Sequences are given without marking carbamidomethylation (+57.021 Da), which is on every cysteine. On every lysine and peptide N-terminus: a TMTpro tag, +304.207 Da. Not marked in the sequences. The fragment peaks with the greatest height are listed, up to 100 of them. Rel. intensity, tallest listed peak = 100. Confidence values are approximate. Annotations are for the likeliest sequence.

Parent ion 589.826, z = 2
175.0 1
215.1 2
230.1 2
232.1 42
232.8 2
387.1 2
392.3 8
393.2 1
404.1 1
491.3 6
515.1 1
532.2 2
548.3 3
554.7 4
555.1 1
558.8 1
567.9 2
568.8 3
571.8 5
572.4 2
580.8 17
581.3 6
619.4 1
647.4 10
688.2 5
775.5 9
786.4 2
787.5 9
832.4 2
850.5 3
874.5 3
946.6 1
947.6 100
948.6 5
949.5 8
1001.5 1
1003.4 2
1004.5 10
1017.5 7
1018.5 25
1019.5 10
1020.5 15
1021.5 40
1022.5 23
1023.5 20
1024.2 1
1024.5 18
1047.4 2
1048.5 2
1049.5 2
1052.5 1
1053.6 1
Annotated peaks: {"232.1": "y(2)", "387.1": "y(4)-NH3", "392.3": "b(1)", "393.2": "b(1) isotope", "491.3": "b(2)", "548.3": "b(3)", "580.8": "precursor-H2O(2+)", "647.4": "b(4)", "688.2": "y(7)", "775.5": "b(5)", "787.5": "y(8)", "832.4": "b(6)", "947.6": "b(7)", "948.6": "b(7) isotope", "1004.5": "b(8)"}
Call: SVGVQGDGR [99%]
Mods: only the fixed ones; Formula: C42[13C]7H84N14[15N]2O17; Calculated mass: 1177.6376 Da; Source protein: GMP synthase [glutamine-hydrolyzing] (guaA, A0ABY3WJW7); Protein positions: 465-473; Observed mass: 1177.637 Da

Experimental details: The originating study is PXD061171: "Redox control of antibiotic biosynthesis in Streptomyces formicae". Material from Streptomyces formicae was analysed. The sample: material: whole-cell biomass; medium: SFM agar; time: 5 days growth. Digestion protease: trypsin. Peptides were fragmented with CID and the spectra were recorded on Orbitrap Eclipse. Fragment tolerance: 0.5 m/z.